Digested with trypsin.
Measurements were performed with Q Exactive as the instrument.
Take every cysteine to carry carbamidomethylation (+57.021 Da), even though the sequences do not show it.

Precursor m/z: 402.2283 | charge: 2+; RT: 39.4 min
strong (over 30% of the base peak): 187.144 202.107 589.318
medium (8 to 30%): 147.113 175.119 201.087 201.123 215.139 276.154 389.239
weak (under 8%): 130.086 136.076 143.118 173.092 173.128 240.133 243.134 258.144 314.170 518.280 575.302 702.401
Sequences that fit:
1) TLAQ[+0.9840]LEK	99%
Mods: deamidation on Q4
Mass error: -2.0 ppm
Matched intensity: 73%
Bond coverage: 6 of 6
Protein match: Extracellular tyrosine-protein kinase PKDCC (PKDCC, Q504Y2)
Precursor neutral mass: 802.442 Da
Fragment matches:
ion	m/z
y1-17	130.086
y1	147.113
internal-AQ[+0.9840]-28	173.092
a2	187.144
internal-AQ[+0.9840]	201.087
b2	215.139
internal-Q[+0.9840]L	243.134
y2-18	258.144
y2	276.154
internal-LAQ[+0.9840]	314.170
y3	389.239
y4	518.280
y5	589.318
y6	702.401